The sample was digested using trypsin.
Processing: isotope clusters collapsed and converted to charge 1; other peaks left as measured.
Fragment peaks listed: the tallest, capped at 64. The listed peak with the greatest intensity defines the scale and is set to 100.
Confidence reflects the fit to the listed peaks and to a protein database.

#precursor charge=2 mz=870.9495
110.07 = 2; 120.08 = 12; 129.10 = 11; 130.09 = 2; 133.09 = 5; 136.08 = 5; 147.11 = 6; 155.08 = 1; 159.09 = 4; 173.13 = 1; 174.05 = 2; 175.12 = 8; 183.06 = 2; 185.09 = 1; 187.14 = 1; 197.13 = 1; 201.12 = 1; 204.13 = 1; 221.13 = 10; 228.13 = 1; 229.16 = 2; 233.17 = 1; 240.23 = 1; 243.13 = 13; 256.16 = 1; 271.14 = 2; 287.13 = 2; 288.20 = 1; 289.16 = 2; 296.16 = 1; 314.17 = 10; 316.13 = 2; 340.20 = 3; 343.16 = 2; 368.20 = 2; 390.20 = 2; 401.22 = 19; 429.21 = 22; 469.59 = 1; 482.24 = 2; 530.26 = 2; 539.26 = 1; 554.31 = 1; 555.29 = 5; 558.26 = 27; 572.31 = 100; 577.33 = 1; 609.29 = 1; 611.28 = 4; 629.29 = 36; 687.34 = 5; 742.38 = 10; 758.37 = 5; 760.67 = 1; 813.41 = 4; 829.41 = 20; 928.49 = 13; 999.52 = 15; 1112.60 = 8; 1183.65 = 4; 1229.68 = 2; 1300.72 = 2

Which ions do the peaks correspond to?
y1 +R 175.12
y2 +N 289.16
y5 +PSV 572.31
y6 +D 687.34
y7 +A 758.37
y8 +A 829.41
y9 +V 928.49
y10 +A 999.52
y11 +L 1112.60
y12 +A 1183.65
b3 +(pyro)-QGF 316.13
b4 +L 429.21
b5 +E 558.26
b6 +A 629.29
b7 +L 742.38
b8 +A 813.41
y5-H2O 554.31
y5-NH3 555.29
b6-H2O 611.28
a4 401.22
a5 530.26
internal-PS 185.09
internal-LE 243.13
internal-ALA 256.16
internal-LEA-H2O 296.16
internal-LEA 314.17
internal-FLE 390.20
immonium F 120.08

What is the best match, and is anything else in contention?
(pyro)-QGFLEALAVAADPSVNR
Confidence: very high, 99%

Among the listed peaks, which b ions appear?
b3, b4, b5, b6, b7 and b8.

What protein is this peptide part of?
Aladin (LOC118271610, A0A9R0ELQ7, Spodoptera frugiperda), residues 85 to 101; number of other genes with the same peptide: 1.

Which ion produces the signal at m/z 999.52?
That peak, m/z 999.52, is y10: the last 10 residues (AVAADPSVNR), charge 1+.

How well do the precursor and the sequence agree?
The error is +0.1 ppm, given a calculated m/z of 870.9494.